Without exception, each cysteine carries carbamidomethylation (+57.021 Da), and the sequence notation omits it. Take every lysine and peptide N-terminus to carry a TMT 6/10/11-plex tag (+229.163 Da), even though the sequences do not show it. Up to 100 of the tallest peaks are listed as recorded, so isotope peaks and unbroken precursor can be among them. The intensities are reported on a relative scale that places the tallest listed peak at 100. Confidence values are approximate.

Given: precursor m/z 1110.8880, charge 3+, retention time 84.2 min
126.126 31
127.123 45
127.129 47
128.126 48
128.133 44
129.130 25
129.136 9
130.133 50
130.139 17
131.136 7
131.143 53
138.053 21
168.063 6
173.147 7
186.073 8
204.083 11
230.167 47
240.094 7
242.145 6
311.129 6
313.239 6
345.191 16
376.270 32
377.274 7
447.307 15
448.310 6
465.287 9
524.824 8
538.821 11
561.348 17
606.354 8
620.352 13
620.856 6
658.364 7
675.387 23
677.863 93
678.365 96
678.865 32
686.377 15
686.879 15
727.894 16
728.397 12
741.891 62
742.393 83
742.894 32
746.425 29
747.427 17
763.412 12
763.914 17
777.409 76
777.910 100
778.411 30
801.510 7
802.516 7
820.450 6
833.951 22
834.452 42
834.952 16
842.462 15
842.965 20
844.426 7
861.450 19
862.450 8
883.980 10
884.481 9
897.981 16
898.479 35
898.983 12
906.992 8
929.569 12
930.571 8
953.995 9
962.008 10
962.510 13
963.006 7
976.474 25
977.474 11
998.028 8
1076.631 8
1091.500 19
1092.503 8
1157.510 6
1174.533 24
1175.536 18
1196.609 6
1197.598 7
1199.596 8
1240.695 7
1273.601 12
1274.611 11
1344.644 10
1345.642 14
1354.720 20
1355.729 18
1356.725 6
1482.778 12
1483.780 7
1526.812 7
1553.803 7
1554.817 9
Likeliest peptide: DVKQFYDQALQQAVM(+15.99)DDDANNAK
Assignment confidence: 99%
Precursor mass error: -11.5 ppm; Share of listed intensity explained: 83%; Cleavages seen: 19 of 22; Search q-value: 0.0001; From protein: CD81 antigen (Cd81, P35762); Observed mass: 3329.642 Da; Stretches of unproven order: V2-K3, A13-M15
Peak labels: b9^2 13C = 777.91 | b7^2 13C = 678.37 | b7^2 = 677.86 | b8^2 13C = 742.39 | b9^2 = 777.41 | b8^2 = 741.89 | reporter = 131.14 | reporter = 130.13 | reporter = 128.13 | reporter = 127.13 | intact tag = 230.17 | reporter = 127.12 | reporter = 128.13 | b10^2 13C = 834.45 | y1 = 376.27 | b8^2 13C2 = 742.89 | b7^2 13C2 = 678.87 | reporter = 126.13 | b9^2 13C2 = 778.41 | y5 = 746.43 | reporter = 129.13 | y7 = 976.47 | y9-64 = 1174.53 | y4 = 675.39 | b10^2 = 833.95 | b7 = 1354.72 | y8 = 1091.50 | y6 = 861.45 | y9-64 13C = 1175.54 | b7 13C = 1355.73 | y3 = 561.35 | y5 13C = 747.43 | reporter = 130.14 | b10^2 13C2 = 834.95 | b1 = 345.19 | b11^2 = 897.98 | y2 = 447.31 | y11-64 13C = 1345.64 | b6^2 = 620.35 | b12^2 13C = 962.51 | y10-64 = 1273.60 | b8 = 1482.78 | b4 = 929.57 | b5^2 = 538.82 | y10-64 13C = 1274.61 | y7 13C = 977.47 | b12^2 = 962.01 | y11-64 = 1344.64 | reporter = 129.14 | b4^2 = 465.29 | b9 13C = 1554.82 | b4 13C = 930.57 | y6 13C = 862.45 | y8 13C = 1092.50 | b5 = 1076.63 | b3 13C = 802.52 | y4-17 = 658.36 | b3 = 801.51 | b12^2 13C2 = 963.01 | y6-17 = 844.43 | b8 13C = 1483.78 | y1 13C = 377.27 | reporter = 131.14 | b9 = 1553.80 | int LQ = 242.15 | y2 13C = 448.31 | b7 13C2 = 1356.73 | b6^2 13C = 620.86

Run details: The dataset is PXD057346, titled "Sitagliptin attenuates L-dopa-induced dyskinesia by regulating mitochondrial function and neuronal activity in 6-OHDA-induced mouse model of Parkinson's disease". Taxon: Mus musculus. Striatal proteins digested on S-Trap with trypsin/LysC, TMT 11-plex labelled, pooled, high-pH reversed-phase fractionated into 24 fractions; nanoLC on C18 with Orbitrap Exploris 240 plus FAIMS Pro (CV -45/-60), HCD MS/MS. Recorded for this sample: run type: fraction series; material: striatum; mixed conditions: vehicle + L-dopa and sitagliptin + L-dopa; fraction: fraction 01. Proteins were proteolysed with trypsin. Acquired on Orbitrap Exploris 240 with HCD.